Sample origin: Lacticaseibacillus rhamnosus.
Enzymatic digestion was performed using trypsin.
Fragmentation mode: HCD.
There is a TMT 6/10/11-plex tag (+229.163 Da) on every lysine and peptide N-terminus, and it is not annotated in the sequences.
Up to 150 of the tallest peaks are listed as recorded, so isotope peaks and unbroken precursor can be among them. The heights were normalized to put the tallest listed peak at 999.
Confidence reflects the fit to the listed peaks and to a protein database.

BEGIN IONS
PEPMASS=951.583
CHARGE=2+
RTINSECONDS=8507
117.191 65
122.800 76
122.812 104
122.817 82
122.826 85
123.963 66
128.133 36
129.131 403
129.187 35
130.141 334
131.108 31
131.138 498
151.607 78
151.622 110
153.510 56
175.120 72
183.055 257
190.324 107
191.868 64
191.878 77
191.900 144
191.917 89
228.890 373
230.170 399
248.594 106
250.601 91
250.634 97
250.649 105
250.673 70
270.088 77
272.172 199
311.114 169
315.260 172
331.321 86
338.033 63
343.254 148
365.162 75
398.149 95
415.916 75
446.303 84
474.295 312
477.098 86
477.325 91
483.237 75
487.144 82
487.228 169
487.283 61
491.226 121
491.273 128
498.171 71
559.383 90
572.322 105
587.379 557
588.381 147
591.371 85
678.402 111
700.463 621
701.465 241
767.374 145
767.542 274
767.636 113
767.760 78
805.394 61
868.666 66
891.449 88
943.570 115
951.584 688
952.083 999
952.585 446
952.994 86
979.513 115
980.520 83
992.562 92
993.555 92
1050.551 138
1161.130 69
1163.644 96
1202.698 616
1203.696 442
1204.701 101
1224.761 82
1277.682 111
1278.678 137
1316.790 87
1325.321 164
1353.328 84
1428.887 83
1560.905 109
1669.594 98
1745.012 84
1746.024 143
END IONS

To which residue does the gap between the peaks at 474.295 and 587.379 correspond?
A difference of 113.084 is observed; it matches leucine or isoleucine (L/I), residue mass 113.084.

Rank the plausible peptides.
IMLLPISVQSNTK
Estimated confidence: 0.99
Other possibilities: none

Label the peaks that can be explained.
reporter 128.133
reporter 129.131
reporter 130.141
reporter 131.138
cleaved tag 230.170
a1 315.260
b1 343.254
a2 446.303
b2 474.295
y2 477.325
a3 559.383
b3 587.379
b3+i 588.381
y3 591.371
y4 678.402
b4 700.463
b4+i 701.465
p²⁺ 951.584
p²⁺+i 952.083
p²⁺+2i 952.585
y7 992.562
y9 1202.698
y9+i 1203.696
y9+2i 1204.701
b9 1224.761

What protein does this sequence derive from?
Uncharacterized protein (HWN39_08075, A0A7Y7QG42), residues 394 to 406 (not unique: other genes encoding it, 3).

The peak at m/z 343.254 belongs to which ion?
m/z 343.254 corresponds to b1, i.e. the first residue (I), charge 1+.

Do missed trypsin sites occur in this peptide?
Zero missed sites.